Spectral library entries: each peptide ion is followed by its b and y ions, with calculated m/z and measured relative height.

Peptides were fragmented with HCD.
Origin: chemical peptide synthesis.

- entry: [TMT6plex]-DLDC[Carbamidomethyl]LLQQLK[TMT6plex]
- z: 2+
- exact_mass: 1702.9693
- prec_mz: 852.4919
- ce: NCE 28
> 345.1971;34 <b1>
> 376.2757;70 <y1>
> 458.2812;18 <b2>
> 489.3598;35 <y2>
> 573.3082;100 <b3>
> 617.4184;29 <y3>
> 733.3388;13 <b4>
> 745.4769;35 <y4>
> 846.4229;25 <b5>
> 858.5610;21 <y5>
> 959.5070;26 <b6>
> 971.6451;9 <y6>
> 1087.5656;15 <b7>
> 1131.6758;37 <y7>
> 1215.6241;11 <b8>
> 1246.7026;7 <y8>
> 1328.7081;10 <b9>
> 1359.7867;5 <y9>
//

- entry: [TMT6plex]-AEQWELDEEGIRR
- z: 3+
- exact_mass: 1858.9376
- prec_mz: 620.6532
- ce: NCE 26
> 175.1190;33 <y1>
> 251.1664;33 <y4^2>
> 315.6877;25 <y5^2>
> 380.2090;100 <y6^2>
> 494.2645;33 <y8^2>
> 558.3085;25 <b3>
> 715.8548;8 <y11^2>
> 744.3878;25 <b4>
> 780.3761;8 <y12^2>
> 843.4202;42 <b12^2>
> 873.4304;33 <b5>
> 874.4377;17 <y7>
> 1101.5414;33 <b7>
//

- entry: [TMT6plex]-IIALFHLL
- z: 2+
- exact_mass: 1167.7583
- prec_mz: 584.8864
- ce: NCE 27
> 245.1860;5 <y2>
> 343.2543;2 <b1>
> 382.2449;8 <y3>
> 456.3383;2 <b2>
> 462.7971;100 <b6^2>
> 519.3391;51 <b7^2>
> 527.3754;2 <b3>
> 529.3133;2 <y4>
> 640.4595;11 <b4>
> 787.5280;41 <b5>
> 826.5186;2 <y7>
> 924.5869;7 <b6>
//

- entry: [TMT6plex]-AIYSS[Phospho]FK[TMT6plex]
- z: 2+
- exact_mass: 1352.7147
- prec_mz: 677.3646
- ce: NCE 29
> 301.2073;88 <b1>
> 376.2757;82 <y1>
> 414.2914;100 <b2>
> 523.3442;96 <y2>
> 577.3547;54 <b3>
> 664.3867;26 <b4>
> 940.4379;18 <y5>
//

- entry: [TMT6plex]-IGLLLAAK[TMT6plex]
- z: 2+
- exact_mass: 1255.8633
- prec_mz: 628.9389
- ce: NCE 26
> 343.2543;86 <b1>
> 376.2757;47 <y1>
> 400.2757;14 <b2>
> 447.3128;59 <y2>
> 513.3598;62 <b3>
> 518.3500;93 <y3>
> 626.4438;87 <b4>
> 631.4340;66 <y4>
> 739.5280;100 <b5>
> 744.5181;61 <y5>
> 810.5651;45 <b6>
> 881.6022;47 <b7>
> 914.6236;82 <y7>
//

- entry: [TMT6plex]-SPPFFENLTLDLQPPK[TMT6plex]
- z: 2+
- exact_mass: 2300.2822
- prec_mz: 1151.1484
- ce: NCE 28
> 317.2022;15 <b1>
> 376.2757;11 <y1>
> 473.3285;4 <y2>
> 570.3813;100 <y3>
> 658.3762;3 <b4>
> 698.4398;5 <y4>
> 805.4446;3 <b5>
> 811.5239;13 <y5>
> 926.5508;6 <y6>
> 934.4872;5 <b6>
> 993.0509;59 <y15^2>
> 1039.6349;2 <y7>
> 1048.5302;3 <b7>
> 1140.6826;4 <y8>
> 1161.6141;4 <b8>
> 1262.6619;3 <b9>
> 1367.8096;1 <y10>
> 1375.7460;4 <b10>
> 1490.7728;12 <b11>
> 1496.8522;2 <y11>
> 1603.8569;4 <b12>
> 1731.9155;19 <b13>
//

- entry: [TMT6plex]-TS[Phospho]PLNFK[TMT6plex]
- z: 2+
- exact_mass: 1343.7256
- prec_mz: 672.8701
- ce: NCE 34
> 331.2179;25 <b1>
> 376.2757;28 <y1>
> 424.2656;1 <y5^2>
> 498.2162;29 <b2>
> 523.3442;23 <y2>
> 637.3871;27 <y3>
> 708.3531;4 <b4>
> 750.4711;6 <y4>
> 822.3960;4 <b5>
> 847.5239;100 <y5>
> 969.4644;2 <b6>
//

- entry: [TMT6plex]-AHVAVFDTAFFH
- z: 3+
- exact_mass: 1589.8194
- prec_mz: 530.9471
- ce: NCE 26
> 156.0768;18 <y1>
> 219.6367;6 <b2^2>
> 269.1710;39 <b3^2>
> 301.2073;1 <b1>
> 303.1452;12 <y2>
> 304.6895;100 <b4^2>
> 354.2237;47 <b5^2>
> 427.7579;6 <b6^2>
> 438.2662;36 <b2>
> 442.7005;4 <y7^2>
> 450.2136;7 <y3>
> 485.2714;15 <b7^2>
> 492.2347;2 <y8^2>
> 521.2507;6 <y4>
> 535.7952;6 <b8^2>
> 537.3347;10 <b3>
> 571.3138;6 <b9^2>
> 608.3718;19 <b4>
> 622.2984;12 <y5>
> 644.8480;2 <b10^2>
> 707.4402;9 <b5>
> 737.3253;19 <y6>
> 884.3937;26 <y7>
> 983.4622;10 <y8>
> 1054.4993;5 <y9>
//

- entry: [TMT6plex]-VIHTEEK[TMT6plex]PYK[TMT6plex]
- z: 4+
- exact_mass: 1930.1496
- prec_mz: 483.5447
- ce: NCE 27
> 290.1944;45 <b3^2>
> 318.6996;33 <y3^2>
> 329.2386;9 <b1>
> 340.7183;36 <b4^2>
> 376.2757;22 <y1>
> 405.2396;19 <b5^2>
> 417.9165;3 <y6^3>
> 432.5956;100 <b7^3>
> 442.3227;62 <b2>
> 451.5991;5 <y7^3>
> 469.7609;24 <b6^2>
> 497.3285;33 <y4^2>
> 519.3010;6 <b9^3>
> 539.3391;8 <y2>
> 561.8498;63 <y5^2>
> 579.3816;35 <b3>
> 626.3711;70 <y6^2>
> 636.3918;66 <y3>
> 648.3898;23 <b7^2>
> 676.8950;95 <y7^2>
//

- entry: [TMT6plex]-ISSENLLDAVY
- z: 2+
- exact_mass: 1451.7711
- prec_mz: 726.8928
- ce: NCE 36
> 182.0812;3 <y1>
> 281.1496;3 <y2>
> 343.2543;4 <b1>
> 430.2863;5 <b2>
> 517.3184;6 <b3>
> 646.3609;20 <b4>
> 760.4039;100 <b5>
> 873.4879;48 <b6>
> 986.5720;4 <b7>
> 1101.5989;18 <b8>
> 1172.6360;6 <b9>
//

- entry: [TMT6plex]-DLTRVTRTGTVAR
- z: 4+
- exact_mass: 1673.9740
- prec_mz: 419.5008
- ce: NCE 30
> 173.1159;2 <y3^2>
> 175.1190;16 <y1>
> 223.6397;1 <y4^2>
> 246.1561;13 <y2>
> 320.8577;1 <y9^3>
> 345.1971;46 <b1>
> 357.8873;14 <b7^3>
> 358.2186;22 <b4^2>
> 372.8914;2 <y10^3>
> 380.7249;2 <y7^2>
> 391.5698;2 <b8^3>
> 406.5739;3 <y11^3>
> 407.7528;2 <b5^2>
> 410.5770;2 <b9^3>
> 431.2487;21 <y8^2>
> 444.2686;100 <y12^3>
> 446.2722;6 <y4>
> 458.2812;16 <b2>
> 477.2823;8 <b11^3>
> 480.7829;22 <y9^2>
> 500.9614;16 <b12^3>
> 503.2936;5 <y5>
> 559.3289;2 <b3>
> 604.3413;3 <y6>
//

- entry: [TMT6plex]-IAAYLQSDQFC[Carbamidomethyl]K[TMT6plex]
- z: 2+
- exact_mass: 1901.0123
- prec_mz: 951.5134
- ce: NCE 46
> 343.2543;79 <b1>
> 376.2757;16 <y1>
> 414.2914;100 <b2>
> 485.3285;85 <b3>
> 536.3064;16 <y2>
> 648.3918;34 <b4>
> 683.3748;7 <y3>
> 761.4759;9 <b5>
> 811.4333;4 <y4>
> 889.5345;2 <b6>
> 926.4603;1 <y5>
> 1013.4924;2 <y6>
> 1091.5934;2 <b8>
//

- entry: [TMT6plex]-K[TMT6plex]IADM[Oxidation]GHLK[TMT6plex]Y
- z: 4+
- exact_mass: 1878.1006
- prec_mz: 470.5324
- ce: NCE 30
> 182.0812;4 <y1>
> 294.2177;4 <b1^2>
> 350.7597;3 <b2^2>
> 395.2447;18 <y4^2>
> 409.9022;44 <b7^3>
> 423.7554;5 <y5^2>
> 443.7917;100 <b4^2>
> 447.5969;14 <b8^3>
> 497.2731;15 <y6^2>
> 517.3094;10 <b5^2>
> 539.3391;92 <y2>
> 545.8202;33 <b6^2>
> 614.3496;21 <b7^2>
> 652.4232;58 <y3>
> 789.4821;1 <y4>
//

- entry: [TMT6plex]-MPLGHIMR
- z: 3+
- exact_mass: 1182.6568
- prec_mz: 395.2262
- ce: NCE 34
> 175.1190;24 <y1>
> 278.6548;33 <y4^2>
> 306.1594;26 <y2>
> 307.1656;10 <y5^2>
> 361.2107;100 <b1>
> 383.2176;5 <b5^2>
> 412.2340;4 <y7^2>
> 419.2435;59 <y3>
> 458.2635;9 <b2>
> 556.3024;13 <y4>
> 571.3475;14 <b3>
> 613.3239;32 <y5>
> 628.3690;37 <b4>
> 726.4080;5 <y6>
> 765.4279;2 <b5>
> 823.4607;3 <y7>
//